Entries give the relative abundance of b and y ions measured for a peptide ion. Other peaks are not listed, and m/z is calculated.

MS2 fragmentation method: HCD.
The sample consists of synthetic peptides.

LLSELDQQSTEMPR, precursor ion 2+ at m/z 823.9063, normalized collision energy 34
mz 175.119, rel 40, label y1
mz 227.175, rel 54, label b2
mz 272.172, rel 65, label y2
mz 314.207, rel 19, label b3
mz 403.212, rel 41, label y3
mz 443.250, rel 18, label b4
mz 532.255, rel 16, label y4
mz 556.334, rel 3, label b5
mz 633.302, rel 24, label y5
mz 671.361, rel 2, label b6
mz 720.334, rel 65, label y6
mz 848.393, rel 51, label y7
mz 976.452, rel 61, label y8
mz 1091.479, rel 100, label y9
mz 1204.563, rel 49, label y10
mz 1333.605, rel 20, label y11
mz 1420.637, rel 68, label y12
mz 1533.721, rel 4, label y13

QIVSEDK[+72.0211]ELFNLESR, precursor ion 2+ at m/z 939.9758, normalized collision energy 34
mz 175.119, rel 100, label y1
mz 242.150, rel 60, label b2
mz 262.151, rel 26, label y2
mz 341.218, rel 26, label b3
mz 618.321, rel 31, label y5
mz 765.389, rel 45, label y6
mz 878.473, rel 39, label y7
mz 1007.516, rel 47, label y8
mz 1207.632, rel 38, label y9
mz 1322.659, rel 33, label y10
mz 1538.733, rel 56, label y12
mz 1637.802, rel 47, label y13

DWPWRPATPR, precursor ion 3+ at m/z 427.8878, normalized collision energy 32
mz 175.119, rel 3, label y1
mz 272.172, rel 2, label y2
mz 302.114, rel 5, label b2
mz 349.209, rel 3, label y6^2
mz 442.248, rel 18, label y7^2
mz 490.775, rel 100, label y8^2
mz 541.309, rel 14, label y5

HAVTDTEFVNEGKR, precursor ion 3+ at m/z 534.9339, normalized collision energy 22
mz 175.119, rel 7, label y1
mz 209.103, rel 41, label b2
mz 302.164, rel 13, label y5^2
mz 308.172, rel 11, label b3
mz 313.151, rel 2, label b6^2
mz 351.698, rel 16, label y6^2
mz 360.235, rel 13, label y3
mz 377.672, rel 7, label b7^2
mz 425.233, rel 52, label y7^2
mz 451.206, rel 23, label b8^2
mz 489.278, rel 13, label y4
mz 489.754, rel 2, label y8^2
mz 500.740, rel 19, label b9^2
mz 524.246, rel 21, label b5
mz 540.278, rel 38, label y9^2
mz 597.791, rel 3, label y10^2
mz 603.321, rel 72, label y5
mz 622.283, rel 7, label b11^2
mz 625.294, rel 16, label b6
mz 648.315, rel 30, label y11^2
mz 697.849, rel 100, label y12^2
mz 702.389, rel 30, label y6
mz 733.368, rel 65, label y13^2
mz 754.337, rel 73, label b7
mz 849.458, rel 31, label y7
mz 901.405, rel 41, label b8
mz 1000.473, rel 7, label b9

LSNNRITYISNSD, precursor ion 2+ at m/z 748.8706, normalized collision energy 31
mz 201.123, rel 14, label b2
mz 221.077, rel 44, label y2
mz 335.120, rel 14, label y3
mz 422.152, rel 16, label y4
mz 481.756, rel 12, label b8^2
mz 585.310, rel 12, label b5
mz 698.394, rel 16, label b6
mz 799.442, rel 34, label b7
mz 962.505, rel 84, label b8
mz 1075.589, rel 100, label b9
mz 1162.621, rel 40, label b10
mz 1276.664, rel 26, label b11